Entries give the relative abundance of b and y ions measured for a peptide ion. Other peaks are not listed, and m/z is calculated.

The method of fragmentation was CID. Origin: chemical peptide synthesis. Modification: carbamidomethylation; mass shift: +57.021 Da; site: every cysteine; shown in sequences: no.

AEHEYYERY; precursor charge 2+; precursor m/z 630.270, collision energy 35
182.0812  0.1 <y1>; 201.0870  0.6 <b2>; 234.0979  0.1 <b4++>; 315.6295  0.1 <b5++>; 315.6477  0.1 <y4++>; 338.1459  13.7 <b3>; 338.1823  13.7 <y2>; 397.1612  0.1 <b6++>;
397.1794  0.1 <y5++>; 461.6825  0.1 <b7++>; 461.7007  0.1 <y6++>; 467.1885  19.5 <b4>; 467.2249  19.5 <y3>; 530.2302  100.0 <y7++>; 539.7331  16.6 <b8++>; 594.7515  4.1 <y8++>;
630.2518  0.1 <b5>; 630.2882  0.1 <y4>; 793.3151  32.5 <b6>; 793.3515  32.5 <y5>; 922.3577  25.7 <b7>; 922.3941  25.7 <y6>; 1059.4530  4.3 <y7>; 1078.4589  0.2 <b8>;
1188.4956  0.1 <y8>

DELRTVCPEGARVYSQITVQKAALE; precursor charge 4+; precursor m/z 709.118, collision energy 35
245.0768  8.1 <b2>; 261.1445  6.8 <y2>; 266.1605  0.3 <y5++>; 308.1585  0.8 <b5++>; 330.1898  1.1 <y6++>; 332.1816  2.1 <y3>; 358.1609  2.6 <b3>; 379.7240  5.3 <y7++>;
403.2187  2.0 <y4>; 430.2478  6.1 <y8++>; 437.7080  3.3 <b7++>; 462.2261  1.8 <b12+++>; 486.2344  3.2 <b8++>; 495.2489  2.9 <b13+++>; 514.2620  5.5 <b4>; 531.3137  10.0 <y5>;
549.6033  2.8 <b14+++>; 559.6492  3.9 <y15+++>; 578.6140  9.5 <b15+++>; 578.6563  9.5 <y16+++>; 579.2664  7.6 <b10++>; 594.3351  8.1 <y11++>; 615.3097  18.2 <b5>; 621.3002  17.5 <b16+++>;
621.6705  17.5 <y17+++>; 659.3723  45.4 <y6>; 692.6775  50.2 <b18+++>; 692.8355  50.2 <b12++>; 714.3781  4.0 <b6>; 725.4010  1.8 <y13++>; 740.3878  4.9 <y20+++>; 742.3698  6.5 <b13++>;
758.4407  16.0 <y7>; 768.3865  6.4 <b20+++>; 823.9014  16.1 <b14++>; 834.7639  14.0 <b22+++>; 838.9702  3.6 <y15++>; 858.4429  100.0 <b23+++>; 859.4883  44.0 <y8>; 863.7988  6.0 <y23+++>;
867.4174  20.3 <b15++>; 867.4809  20.3 <y16++>; 874.4088  7.9 <b7>; 896.1376  68.2 <b24+++>; 906.8130  7.0 <y24+++>; 931.4467  57.3 <b16++>; 932.0021  57.3 <y17++>; 971.4615  3.0 <b8>;
972.5724  7.5 <y9>; 980.5286  11.7 <y18++>; 987.9887  26.9 <b17++>; 1038.5126  10.5 <b18++>; 1060.5438  2.3 <y19++>; 1088.0468  8.7 <b19++>; 1100.5040  0.9 <b9>; 1100.6310  0.9 <y10>;
1152.0760  12.6 <b20++>; 1157.5255  2.3 <b10>; 1160.6019  0.7 <y21++>; 1187.6631  0.4 <y11>; 1228.5626  0.3 <b11>; 1238.6525  0.5 <y22++>; 1251.6421  0.3 <b22++>; 1350.7263  0.1 <y12>;
1359.7158  0.2 <y24++>; 1483.7322  0.1 <b13>

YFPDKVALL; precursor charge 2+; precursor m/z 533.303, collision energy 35
245.1860  1.7 <y2>; 272.1969  0.1 <y5++>; 311.1390  37.7 <b2>; 316.2231  0.6 <y3>; 326.1605  0.1 <b5++>; 378.2367  40.8 <y7++>; 408.1918  0.2 <b3>; 415.2915  0.3 <y4>;
451.7709  1.8 <y8++>; 467.7553  6.0 <b8++>; 523.2188  0.1 <b4>; 543.3865  0.4 <y5>; 651.3137  0.3 <b5>; 658.4134  1.0 <y6>; 750.3821  0.8 <b6>; 755.4662  100.0 <y7>;
821.4192  2.2 <b7>; 902.5346  0.2 <y8>; 934.5033  3.9 <b8>

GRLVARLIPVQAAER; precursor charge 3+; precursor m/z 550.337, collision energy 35
175.1190  10.0 <y1>; 188.1030  0.1 <y3++>; 214.1299  3.5 <b2>; 223.6215  0.3 <y4++>; 249.1634  0.2 <b5++>; 304.1616  1.7 <y2>; 327.2139  16.4 <b3>; 337.1850  0.4 <y6++>;
375.1987  12.1 <y3>; 383.7560  6.7 <b7++>; 385.7114  8.6 <y7++>; 426.2823  16.7 <b4>; 440.2980  9.2 <b8++>; 442.2534  2.6 <y8++>; 446.2358  8.2 <y4>; 488.8244  1.6 <b9++>;
497.3195  5.8 <b5>; 538.3586  5.7 <b10++>; 574.2944  15.5 <y5>; 576.8460  1.5 <y10++>; 602.3879  9.8 <b11++>; 612.3646  6.7 <y11++>; 637.9064  13.7 <b12++>; 653.4205  1.1 <b6>;
661.8988  8.3 <y12++>; 673.3628  36.4 <y6>; 673.4250  36.4 <b13++>; 718.4408  29.7 <y13++>; 737.9463  100.0 <b14++>; 766.5046  0.8 <b7>; 770.4155  59.8 <y7>; 796.4914  0.7 <y14++>;
879.5887  1.2 <b8>; 883.4996  5.7 <y8>; 976.6414  0.1 <b9>; 996.5837  6.6 <y9>; 1075.7098  0.2 <b10>; 1274.8055  0.1 <b12>

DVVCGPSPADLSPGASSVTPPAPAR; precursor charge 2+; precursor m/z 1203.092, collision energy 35
343.2088  2.0 <y3>; 414.2459  2.7 <y4>; 474.2017  1.4 <b4>; 511.2987  6.2 <y5>; 531.2231  1.1 <b5>; 604.3251  1.8 <y13++>; 608.3515  100.0 <y6>; 628.2759  2.1 <b6>;
704.3832  2.9 <y15++>; 709.3992  36.6 <y7>; 715.3079  5.4 <b7>; 797.4152  1.4 <y17++>; 808.4676  8.6 <y8>; 812.3607  2.3 <b8>; 845.9416  2.5 <y18++>; 883.3978  12.0 <b9>;
889.4576  2.4 <y19++>; 895.4996  15.0 <y9>; 966.4947  26.4 <y21++>; 982.5316  24.5 <y10>; 998.4247  10.8 <b10>; 1046.5100  54.5 <y22++>; 1053.5687  9.6 <y11>; 1096.0442  24.0 <y23++>;
1110.5902  7.0 <y12>; 1111.5088  41.1 <b11>; 1145.5785  2.2 <y24++>; 1207.6429  17.1 <y13>; 1294.6750  69.5 <y14>; 1295.5936  15.2 <b13>; 1352.6151  2.4 <b14>; 1407.7590  23.3 <y15>;
1423.6522  12.4 <b15>; 1510.6842  6.0 <b16>; 1522.7860  19.5 <y16>; 1593.8231  1.5 <y17>; 1597.7163  2.2 <b17>; 1690.8759  35.1 <y18>; 1696.7847  27.1 <b18>; 1777.9080  1.7 <y19>;
1797.8324  53.1 <b19>; 1874.9607  6.1 <y20>; 1894.8851  0.8 <b20>; 1931.9822  4.4 <y21>; 1991.9379  0.7 <b21>